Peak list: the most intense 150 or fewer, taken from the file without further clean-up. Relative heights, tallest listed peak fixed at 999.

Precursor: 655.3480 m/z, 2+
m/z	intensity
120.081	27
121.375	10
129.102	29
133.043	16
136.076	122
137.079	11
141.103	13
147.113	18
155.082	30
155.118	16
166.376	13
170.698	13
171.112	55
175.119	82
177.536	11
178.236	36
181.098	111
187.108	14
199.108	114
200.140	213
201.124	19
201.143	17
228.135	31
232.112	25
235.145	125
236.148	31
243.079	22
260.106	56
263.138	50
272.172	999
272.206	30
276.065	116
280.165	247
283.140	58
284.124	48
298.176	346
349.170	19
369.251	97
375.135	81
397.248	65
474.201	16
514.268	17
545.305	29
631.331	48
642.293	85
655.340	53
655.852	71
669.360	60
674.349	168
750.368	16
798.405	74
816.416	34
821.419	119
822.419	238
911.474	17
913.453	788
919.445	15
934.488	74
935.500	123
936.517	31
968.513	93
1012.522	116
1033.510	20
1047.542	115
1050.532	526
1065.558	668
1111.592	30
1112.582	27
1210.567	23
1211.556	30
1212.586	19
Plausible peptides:
- PTVVPANPFDPR [confident, 99%]
Modified residues: none | Molecular formula: C60H92N16O17 | Calculated mass: 1308.6826 Da | Bond coverage: 5 of 11 | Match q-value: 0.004 | Neutral mass: 1308.681 Da | Stretches of unproven order: P1-T2, P5-D10
Assignments: 272.172: y2, 913.453: y8, 298.176: b3, 280.165: b3-H2O, 1012.522: y9, 199.108: b2, 181.098: b2-H2O, 369.251: a4, 642.293: int(PANPFD), 175.119: y1, 397.248: b4, 283.140: int(PAN), 171.112: a2, 1111.592: y10, 120.081: immonium F, 201.124: int(TV), 474.201: int(NPFD)

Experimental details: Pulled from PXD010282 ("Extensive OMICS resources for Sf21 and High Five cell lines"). The study's record names Spodoptera frugiperda and Trichoplusia ni. Sample conditions: strain: High Five; material: cells; extract: tryptic peptides, high pH reversed-phase prefractionated; method: MaxQuant Andromeda peak list, HCD FTMS. Protease for the digest: trypsin. Fragment peaks have been charge-reduced to 1+ wherever their charge could be determined.